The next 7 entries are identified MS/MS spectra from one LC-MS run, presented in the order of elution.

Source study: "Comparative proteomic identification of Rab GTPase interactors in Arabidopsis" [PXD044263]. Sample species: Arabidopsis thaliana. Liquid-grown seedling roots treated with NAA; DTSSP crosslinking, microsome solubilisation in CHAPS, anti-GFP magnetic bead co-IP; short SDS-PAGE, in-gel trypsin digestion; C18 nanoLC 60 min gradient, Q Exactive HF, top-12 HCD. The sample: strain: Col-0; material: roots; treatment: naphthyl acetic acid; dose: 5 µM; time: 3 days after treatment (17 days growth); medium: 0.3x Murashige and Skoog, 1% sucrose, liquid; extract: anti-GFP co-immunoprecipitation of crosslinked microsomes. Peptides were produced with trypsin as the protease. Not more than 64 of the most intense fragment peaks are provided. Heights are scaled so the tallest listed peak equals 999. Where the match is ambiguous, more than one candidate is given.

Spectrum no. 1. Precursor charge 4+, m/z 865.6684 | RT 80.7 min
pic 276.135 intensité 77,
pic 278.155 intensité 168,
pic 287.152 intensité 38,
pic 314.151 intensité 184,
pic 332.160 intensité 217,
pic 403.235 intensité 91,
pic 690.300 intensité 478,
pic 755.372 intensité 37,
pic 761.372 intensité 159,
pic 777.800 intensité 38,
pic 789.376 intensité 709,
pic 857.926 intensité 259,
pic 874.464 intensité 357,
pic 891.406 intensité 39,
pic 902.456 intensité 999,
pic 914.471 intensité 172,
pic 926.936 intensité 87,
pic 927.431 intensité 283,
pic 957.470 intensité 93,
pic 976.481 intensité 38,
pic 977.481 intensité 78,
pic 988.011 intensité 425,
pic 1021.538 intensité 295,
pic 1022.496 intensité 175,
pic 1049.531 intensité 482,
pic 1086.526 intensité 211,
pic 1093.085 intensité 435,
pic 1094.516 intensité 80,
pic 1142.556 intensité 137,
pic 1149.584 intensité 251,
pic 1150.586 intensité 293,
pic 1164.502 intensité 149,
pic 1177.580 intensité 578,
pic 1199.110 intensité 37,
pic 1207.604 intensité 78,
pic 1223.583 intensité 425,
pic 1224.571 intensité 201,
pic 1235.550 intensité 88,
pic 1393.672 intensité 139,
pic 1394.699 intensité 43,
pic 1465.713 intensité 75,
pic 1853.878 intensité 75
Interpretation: FRC[Carbamidomethyl]PEVLFQPSFVGMEAAGIHETTYNSIMK 90%
Mass error: -0.5 ppm
Fragment assignments:
pic 276.135 intensité 77 int FQ,
pic 278.155 intensité 168 y2,
pic 287.152 intensité 38 b2-NH3,
pic 314.151 intensité 184 int PSF-H2O,
pic 332.160 intensité 217 int PSF,
pic 403.235 intensité 91 none,
pic 690.300 intensité 478 b5,
pic 755.372 intensité 37 y6,
pic 761.372 intensité 159 none,
pic 777.800 intensité 38 none,
pic 789.376 intensité 709 b6,
pic 857.926 intensité 259 none,
pic 874.464 intensité 357 a7,
pic 891.406 intensité 39 none,
pic 902.456 intensité 999 b7,
pic 914.471 intensité 172 none,
pic 926.936 intensité 87 y17^2+,
pic 927.431 intensité 283 none,
pic 957.470 intensité 93 y8,
pic 976.481 intensité 38 y18^2+,
pic 977.481 intensité 78 none,
pic 988.011 intensité 425 none,
pic 1021.538 intensité 295 a8,
pic 1022.496 intensité 175 none,
pic 1049.531 intensité 482 b8,
pic 1086.526 intensité 211 y9,
pic 1093.085 intensité 435 none,
pic 1094.516 intensité 80 none,
pic 1142.556 intensité 137 none,
pic 1149.584 intensité 251 none,
pic 1150.586 intensité 293 none,
pic 1164.502 intensité 149 none,
pic 1177.580 intensité 578 b9,
pic 1199.110 intensité 37 none,
pic 1207.604 intensité 78 none,
pic 1223.583 intensité 425 y10,
pic 1224.571 intensité 201 none,
pic 1235.550 intensité 88 none,
pic 1393.672 intensité 139 y12,
pic 1394.699 intensité 43 none,
pic 1465.713 intensité 75 none,
pic 1853.878 intensité 75 none

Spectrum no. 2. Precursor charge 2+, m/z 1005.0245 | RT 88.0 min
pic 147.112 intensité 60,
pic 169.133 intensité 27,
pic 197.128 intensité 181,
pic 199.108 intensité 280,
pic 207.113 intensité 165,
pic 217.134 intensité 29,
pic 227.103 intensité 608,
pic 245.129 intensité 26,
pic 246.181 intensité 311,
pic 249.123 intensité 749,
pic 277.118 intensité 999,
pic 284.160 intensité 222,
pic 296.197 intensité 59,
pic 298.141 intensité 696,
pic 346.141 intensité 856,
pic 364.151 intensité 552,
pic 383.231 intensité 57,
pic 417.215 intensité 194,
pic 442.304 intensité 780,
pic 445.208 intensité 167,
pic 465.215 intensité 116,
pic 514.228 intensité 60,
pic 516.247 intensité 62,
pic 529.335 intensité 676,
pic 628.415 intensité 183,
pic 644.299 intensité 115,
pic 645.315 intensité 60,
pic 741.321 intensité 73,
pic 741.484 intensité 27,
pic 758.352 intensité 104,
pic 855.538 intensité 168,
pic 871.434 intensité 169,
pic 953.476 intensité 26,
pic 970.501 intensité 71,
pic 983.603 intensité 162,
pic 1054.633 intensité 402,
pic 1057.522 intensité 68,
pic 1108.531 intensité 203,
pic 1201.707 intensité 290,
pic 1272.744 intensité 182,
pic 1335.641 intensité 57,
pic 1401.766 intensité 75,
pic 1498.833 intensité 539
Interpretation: FESFPEAFAQNLVSPVVK 99%
Mass error: +1.9 ppm
Fragment assignments:
pic 147.112 intensité 60 y1,
pic 169.133 intensité 27 int PV-CO,
pic 197.128 intensité 181 int PV,
pic 199.108 intensité 280 int PE-CO,
pic 207.113 intensité 165 none,
pic 217.134 intensité 29 int FP-CO,
pic 227.103 intensité 608 int PE,
pic 245.129 intensité 26 int FP,
pic 246.181 intensité 311 y2,
pic 249.123 intensité 749 a2,
pic 277.118 intensité 999 b2,
pic 284.160 intensité 222 int VSP,
pic 296.197 intensité 59 int PVV,
pic 298.141 intensité 696 int PEA,
pic 346.141 intensité 856 b3-H2O,
pic 364.151 intensité 552 b3,
pic 383.231 intensité 57 int VSPV,
pic 417.215 intensité 194 none,
pic 442.304 intensité 780 y4,
pic 445.208 intensité 167 int FPEA,
pic 465.215 intensité 116 none,
pic 514.228 intensité 60 none,
pic 516.247 intensité 62 int PEAFA,
pic 529.335 intensité 676 y5,
pic 628.415 intensité 183 y6,
pic 644.299 intensité 115 none,
pic 645.315 intensité 60 none,
pic 741.321 intensité 73 none,
pic 741.484 intensité 27 y7,
pic 758.352 intensité 104 none,
pic 855.538 intensité 168 y8,
pic 871.434 intensité 169 none,
pic 953.476 intensité 26 none,
pic 970.501 intensité 71 none,
pic 983.603 intensité 162 y9,
pic 1054.633 intensité 402 y10,
pic 1057.522 intensité 68 none,
pic 1108.531 intensité 203 none,
pic 1201.707 intensité 290 y11,
pic 1272.744 intensité 182 y12,
pic 1335.641 intensité 57 none,
pic 1401.766 intensité 75 y13,
pic 1498.833 intensité 539 y14

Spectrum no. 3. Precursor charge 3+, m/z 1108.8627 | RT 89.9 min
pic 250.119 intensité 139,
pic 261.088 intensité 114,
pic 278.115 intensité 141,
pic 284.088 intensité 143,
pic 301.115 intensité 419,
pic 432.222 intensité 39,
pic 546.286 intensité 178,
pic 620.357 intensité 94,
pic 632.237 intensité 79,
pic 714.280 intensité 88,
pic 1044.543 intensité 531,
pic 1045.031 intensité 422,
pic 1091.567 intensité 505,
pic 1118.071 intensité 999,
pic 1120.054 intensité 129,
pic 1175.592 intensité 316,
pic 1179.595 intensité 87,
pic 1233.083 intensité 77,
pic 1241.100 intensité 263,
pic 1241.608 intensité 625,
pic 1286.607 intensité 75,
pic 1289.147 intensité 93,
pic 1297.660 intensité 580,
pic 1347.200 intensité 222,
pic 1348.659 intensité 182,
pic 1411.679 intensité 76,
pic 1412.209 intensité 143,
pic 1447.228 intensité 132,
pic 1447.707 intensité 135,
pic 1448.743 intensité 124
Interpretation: GNEMAEVLMDFPQLTMTLPDGREESVMKR 90%
Mass error: +0.1 ppm
Fragment assignments:
pic 250.119 intensité 139 none,
pic 261.088 intensité 114 none,
pic 278.115 intensité 141 none,
pic 284.088 intensité 143 b3-NH3,
pic 301.115 intensité 419 b3,
pic 432.222 intensité 39 none,
pic 546.286 intensité 178 y9^2+,
pic 620.357 intensité 94 y5,
pic 632.237 intensité 79 b6,
pic 714.280 intensité 88 b7-NH3,
pic 1044.543 intensité 531 y18^2+,
pic 1045.031 intensité 422 none,
pic 1091.567 intensité 505 y9,
pic 1118.071 intensité 999 y19^2+,
pic 1120.054 intensité 129 none,
pic 1175.592 intensité 316 y20^2+,
pic 1179.595 intensité 87 none,
pic 1233.083 intensité 77 none,
pic 1241.100 intensité 263 y21^2+,
pic 1241.608 intensité 625 y21^2+ isotope,
pic 1286.607 intensité 75 y11-NH3,
pic 1289.147 intensité 93 y22-NH3^2+,
pic 1297.660 intensité 580 y22^2+,
pic 1347.200 intensité 222 y23^2+,
pic 1348.659 intensité 182 none,
pic 1411.679 intensité 76 y24^2+,
pic 1412.209 intensité 143 none,
pic 1447.228 intensité 132 y25^2+,
pic 1447.707 intensité 135 none,
pic 1448.743 intensité 124 none

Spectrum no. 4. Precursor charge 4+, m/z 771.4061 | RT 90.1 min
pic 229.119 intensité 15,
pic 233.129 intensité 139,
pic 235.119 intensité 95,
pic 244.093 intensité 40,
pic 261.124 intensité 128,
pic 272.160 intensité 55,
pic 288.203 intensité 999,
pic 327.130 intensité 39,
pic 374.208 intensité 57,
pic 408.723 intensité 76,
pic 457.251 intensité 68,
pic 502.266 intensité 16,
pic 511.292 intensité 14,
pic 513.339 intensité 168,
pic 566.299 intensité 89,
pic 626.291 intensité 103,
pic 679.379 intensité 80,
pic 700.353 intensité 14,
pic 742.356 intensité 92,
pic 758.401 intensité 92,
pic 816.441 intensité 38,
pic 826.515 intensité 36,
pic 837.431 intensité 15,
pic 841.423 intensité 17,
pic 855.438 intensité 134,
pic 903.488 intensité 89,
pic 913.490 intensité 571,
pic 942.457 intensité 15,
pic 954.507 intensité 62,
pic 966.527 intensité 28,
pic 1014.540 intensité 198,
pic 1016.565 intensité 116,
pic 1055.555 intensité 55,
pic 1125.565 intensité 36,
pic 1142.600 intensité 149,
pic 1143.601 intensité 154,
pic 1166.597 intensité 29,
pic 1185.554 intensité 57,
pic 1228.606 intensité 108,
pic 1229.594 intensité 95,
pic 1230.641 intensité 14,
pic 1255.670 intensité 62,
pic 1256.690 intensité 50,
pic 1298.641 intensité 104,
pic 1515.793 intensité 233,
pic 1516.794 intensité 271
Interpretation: GVLDQTVGEGTHFLIPYLQTPHIYDIR 90%
Mass error: +0.9 ppm
Fragment assignments:
pic 229.119 intensité 15 int LD,
pic 233.129 intensité 139 int PY-CO,
pic 235.119 intensité 95 int PH,
pic 244.093 intensité 40 int DQ,
pic 261.124 intensité 128 int PY,
pic 272.160 intensité 55 none,
pic 288.203 intensité 999 y2,
pic 327.130 intensité 39 none,
pic 374.208 intensité 57 int IPY,
pic 408.723 intensité 76 y6^2+,
pic 457.251 intensité 68 y7^2+,
pic 502.266 intensité 16 int PYLQ,
pic 511.292 intensité 14 none,
pic 513.339 intensité 168 none,
pic 566.299 intensité 89 y4,
pic 626.291 intensité 103 int PHIYD,
pic 679.379 intensité 80 y5,
pic 700.353 intensité 14 none,
pic 742.356 intensité 92 none,
pic 758.401 intensité 92 y12^2+,
pic 816.441 intensité 38 y6,
pic 826.515 intensité 36 none,
pic 837.431 intensité 15 none,
pic 841.423 intensité 17 none,
pic 855.438 intensité 134 none,
pic 903.488 intensité 89 none,
pic 913.490 intensité 571 y7,
pic 942.457 intensité 15 none,
pic 954.507 intensité 62 none,
pic 966.527 intensité 28 none,
pic 1014.540 intensité 198 y8,
pic 1016.565 intensité 116 none,
pic 1055.555 intensité 55 y17-NH3^2+,
pic 1125.565 intensité 36 y9-NH3,
pic 1142.600 intensité 149 y9,
pic 1143.601 intensité 154 y9 isotope,
pic 1166.597 intensité 29 none,
pic 1185.554 intensité 57 none,
pic 1228.606 intensité 108 none,
pic 1229.594 intensité 95 none,
pic 1230.641 intensité 14 none,
pic 1255.670 intensité 62 y10,
pic 1256.690 intensité 50 none,
pic 1298.641 intensité 104 none,
pic 1515.793 intensité 233 y12,
pic 1516.794 intensité 271 y12 isotope

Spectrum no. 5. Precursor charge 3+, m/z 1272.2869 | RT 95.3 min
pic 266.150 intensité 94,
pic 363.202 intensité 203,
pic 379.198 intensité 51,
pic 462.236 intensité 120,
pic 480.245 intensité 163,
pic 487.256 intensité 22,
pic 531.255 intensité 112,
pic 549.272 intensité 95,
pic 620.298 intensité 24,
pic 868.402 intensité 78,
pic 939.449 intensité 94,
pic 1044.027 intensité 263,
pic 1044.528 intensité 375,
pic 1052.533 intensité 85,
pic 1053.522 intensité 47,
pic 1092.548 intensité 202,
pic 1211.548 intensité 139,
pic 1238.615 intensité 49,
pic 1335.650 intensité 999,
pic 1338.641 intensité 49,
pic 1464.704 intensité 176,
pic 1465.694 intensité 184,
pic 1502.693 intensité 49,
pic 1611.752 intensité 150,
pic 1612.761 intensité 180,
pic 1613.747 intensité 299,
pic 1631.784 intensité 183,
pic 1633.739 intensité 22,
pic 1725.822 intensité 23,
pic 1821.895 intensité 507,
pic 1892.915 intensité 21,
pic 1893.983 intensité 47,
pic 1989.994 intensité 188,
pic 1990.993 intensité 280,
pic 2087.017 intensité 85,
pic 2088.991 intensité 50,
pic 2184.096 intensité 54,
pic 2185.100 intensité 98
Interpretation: [Gln->pyro-Glu]-QPIGTSAQSDKDYKEPPPAPLFEPGELASWSFWR 90%
Mass error: +1.9 ppm
Fragment assignments:
pic 266.150 intensité 94 int PPA,
pic 363.202 intensité 203 int PPPA,
pic 379.198 intensité 51 b4,
pic 462.236 intensité 120 b5-H2O,
pic 480.245 intensité 163 b5,
pic 487.256 intensité 22 int PLFE,
pic 531.255 intensité 112 none,
pic 549.272 intensité 95 b6-H2O,
pic 620.298 intensité 24 b7-H2O,
pic 868.402 intensité 78 y6,
pic 939.449 intensité 94 y7,
pic 1044.027 intensité 263 y18^2+,
pic 1044.528 intensité 375 y18^2+ isotope,
pic 1052.533 intensité 85 y8,
pic 1053.522 intensité 47 none,
pic 1092.548 intensité 202 y19^2+,
pic 1211.548 intensité 139 b12,
pic 1238.615 intensité 49 y10,
pic 1335.650 intensité 999 y11,
pic 1338.641 intensité 49 none,
pic 1464.704 intensité 176 y12,
pic 1465.694 intensité 184 b28-NH3^2+,
pic 1502.693 intensité 49 b14,
pic 1611.752 intensité 150 y13,
pic 1612.761 intensité 180 y13 isotope,
pic 1613.747 intensité 299 b15-H2O,
pic 1631.784 intensité 183 b15,
pic 1633.739 intensité 22 none,
pic 1725.822 intensité 23 none,
pic 1821.895 intensité 507 y15,
pic 1892.915 intensité 21 y16,
pic 1893.983 intensité 47 none,
pic 1989.994 intensité 188 y17,
pic 1990.993 intensité 280 y17 isotope,
pic 2087.017 intensité 85 y18,
pic 2088.991 intensité 50 none,
pic 2184.096 intensité 54 y19,
pic 2185.100 intensité 98 y19 isotope

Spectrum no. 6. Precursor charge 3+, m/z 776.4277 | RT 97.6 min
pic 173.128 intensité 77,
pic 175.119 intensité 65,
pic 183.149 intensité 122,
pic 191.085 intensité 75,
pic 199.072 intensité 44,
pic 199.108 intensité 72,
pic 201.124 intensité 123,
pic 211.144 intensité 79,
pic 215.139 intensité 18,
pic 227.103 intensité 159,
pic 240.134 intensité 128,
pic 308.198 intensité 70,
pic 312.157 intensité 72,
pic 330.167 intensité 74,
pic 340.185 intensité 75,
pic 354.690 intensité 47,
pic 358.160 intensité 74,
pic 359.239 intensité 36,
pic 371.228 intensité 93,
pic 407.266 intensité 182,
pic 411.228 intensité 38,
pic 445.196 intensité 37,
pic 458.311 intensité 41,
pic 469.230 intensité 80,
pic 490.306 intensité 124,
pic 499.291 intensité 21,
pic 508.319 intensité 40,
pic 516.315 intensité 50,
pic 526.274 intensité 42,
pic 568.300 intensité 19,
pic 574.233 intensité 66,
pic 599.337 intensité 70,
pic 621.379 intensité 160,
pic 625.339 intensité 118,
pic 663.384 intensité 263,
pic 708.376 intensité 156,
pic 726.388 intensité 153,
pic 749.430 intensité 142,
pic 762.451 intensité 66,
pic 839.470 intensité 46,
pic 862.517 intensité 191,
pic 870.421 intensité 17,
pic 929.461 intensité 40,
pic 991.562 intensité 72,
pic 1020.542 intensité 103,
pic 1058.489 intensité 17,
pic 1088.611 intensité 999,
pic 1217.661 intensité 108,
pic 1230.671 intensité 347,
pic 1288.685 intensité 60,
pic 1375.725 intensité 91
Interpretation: M[Oxidation]APPLVTLLSAEPEIQYVALR 99%
Mass error: +0.3 ppm
Fragment assignments:
pic 173.128 intensité 77 int VT-CO,
pic 175.119 intensité 65 y1,
pic 183.149 intensité 122 int PL-CO,
pic 191.085 intensité 75 a2,
pic 199.072 intensité 44 none,
pic 199.108 intensité 72 int EP-CO,
pic 201.124 intensité 123 int VT,
pic 211.144 intensité 79 int PL,
pic 215.139 intensité 18 int TL,
pic 227.103 intensité 159 int EP,
pic 240.134 intensité 128 none,
pic 308.198 intensité 70 int PPL,
pic 312.157 intensité 72 none,
pic 330.167 intensité 74 none,
pic 340.185 intensité 75 int PEI,
pic 354.690 intensité 47 none,
pic 358.160 intensité 74 none,
pic 359.239 intensité 36 y3,
pic 371.228 intensité 93 none,
pic 407.266 intensité 182 int PPLV,
pic 411.228 intensité 38 none,
pic 445.196 intensité 37 none,
pic 458.311 intensité 41 y4,
pic 469.230 intensité 80 int EPEI,
pic 490.306 intensité 124 none,
pic 499.291 intensité 21 none,
pic 508.319 intensité 40 none,
pic 516.315 intensité 50 none,
pic 526.274 intensité 42 b5,
pic 568.300 intensité 19 none,
pic 574.233 intensité 66 none,
pic 599.337 intensité 70 none,
pic 621.379 intensité 160 y5,
pic 625.339 intensité 118 b6,
pic 663.384 intensité 263 none,
pic 708.376 intensité 156 b7-H2O,
pic 726.388 intensité 153 b7,
pic 749.430 intensité 142 y6,
pic 762.451 intensité 66 none,
pic 839.470 intensité 46 b8,
pic 862.517 intensité 191 y7,
pic 870.421 intensité 17 none,
pic 929.461 intensité 40 none,
pic 991.562 intensité 72 y8,
pic 1020.542 intensité 103 none,
pic 1058.489 intensité 17 none,
pic 1088.611 intensité 999 y9,
pic 1217.661 intensité 108 y10,
pic 1230.671 intensité 347 none,
pic 1288.685 intensité 60 y11,
pic 1375.725 intensité 91 y12

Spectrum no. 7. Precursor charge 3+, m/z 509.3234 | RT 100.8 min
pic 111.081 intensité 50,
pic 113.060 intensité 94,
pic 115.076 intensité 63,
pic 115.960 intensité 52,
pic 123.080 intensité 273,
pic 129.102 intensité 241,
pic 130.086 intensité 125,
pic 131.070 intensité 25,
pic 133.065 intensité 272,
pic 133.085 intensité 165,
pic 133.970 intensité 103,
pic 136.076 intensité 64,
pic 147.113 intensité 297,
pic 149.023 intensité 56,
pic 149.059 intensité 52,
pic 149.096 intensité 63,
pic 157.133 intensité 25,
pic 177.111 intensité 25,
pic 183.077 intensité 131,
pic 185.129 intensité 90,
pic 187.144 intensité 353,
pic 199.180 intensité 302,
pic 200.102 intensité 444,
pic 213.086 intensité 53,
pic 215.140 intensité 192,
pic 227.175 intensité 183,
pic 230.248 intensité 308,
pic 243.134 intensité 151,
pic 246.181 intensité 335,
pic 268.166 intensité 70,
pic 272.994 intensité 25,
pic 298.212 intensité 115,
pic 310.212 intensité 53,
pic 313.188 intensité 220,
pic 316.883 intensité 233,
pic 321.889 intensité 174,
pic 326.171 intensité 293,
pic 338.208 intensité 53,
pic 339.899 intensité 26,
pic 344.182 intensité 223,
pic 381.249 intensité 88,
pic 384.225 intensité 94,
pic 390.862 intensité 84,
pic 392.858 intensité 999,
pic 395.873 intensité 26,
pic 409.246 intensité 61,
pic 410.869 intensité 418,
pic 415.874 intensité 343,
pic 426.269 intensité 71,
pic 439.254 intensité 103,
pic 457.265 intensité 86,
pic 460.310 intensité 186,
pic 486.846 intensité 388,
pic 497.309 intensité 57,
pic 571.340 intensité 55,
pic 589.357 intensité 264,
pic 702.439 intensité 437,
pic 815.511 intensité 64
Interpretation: AQLLALTLLETIVK 99%
Mass error: -0.5 ppm
Fragment assignments:
pic 111.081 intensité 50 none,
pic 113.060 intensité 94 none,
pic 115.076 intensité 63 none,
pic 115.960 intensité 52 none,
pic 123.080 intensité 273 none,
pic 129.102 intensité 241 y1-H2O,
pic 130.086 intensité 125 y1-NH3,
pic 131.070 intensité 25 none,
pic 133.065 intensité 272 none,
pic 133.085 intensité 165 none,
pic 133.970 intensité 103 none,
pic 136.076 intensité 64 none,
pic 147.113 intensité 297 y1,
pic 149.023 intensité 56 none,
pic 149.059 intensité 52 none,
pic 149.096 intensité 63 none,
pic 157.133 intensité 25 none,
pic 177.111 intensité 25 none,
pic 183.077 intensité 131 b2-NH3,
pic 185.129 intensité 90 none,
pic 187.144 intensité 353 none,
pic 199.180 intensité 302 none,
pic 200.102 intensité 444 b2,
pic 213.086 intensité 53 none,
pic 215.140 intensité 192 none,
pic 227.175 intensité 183 none,
pic 230.248 intensité 308 none,
pic 243.134 intensité 151 none,
pic 246.181 intensité 335 y2,
pic 268.166 intensité 70 none,
pic 272.994 intensité 25 none,
pic 298.212 intensité 115 int LLA,
pic 310.212 intensité 53 none,
pic 313.188 intensité 220 b3,
pic 316.883 intensité 233 none,
pic 321.889 intensité 174 none,
pic 326.171 intensité 293 int LET-H2O,
pic 338.208 intensité 53 none,
pic 339.899 intensité 26 none,
pic 344.182 intensité 223 int LET,
pic 381.249 intensité 88 none,
pic 384.225 intensité 94 none,
pic 390.862 intensité 84 none,
pic 392.858 intensité 999 none,
pic 395.873 intensité 26 none,
pic 409.246 intensité 61 b4-NH3,
pic 410.869 intensité 418 none,
pic 415.874 intensité 343 none,
pic 426.269 intensité 71 b4,
pic 439.254 intensité 103 none,
pic 457.265 intensité 86 int TLLE,
pic 460.310 intensité 186 y4,
pic 486.846 intensité 388 none,
pic 497.309 intensité 57 b5,
pic 571.340 intensité 55 y5-H2O,
pic 589.357 intensité 264 y5,
pic 702.439 intensité 437 y6,
pic 815.511 intensité 64 y7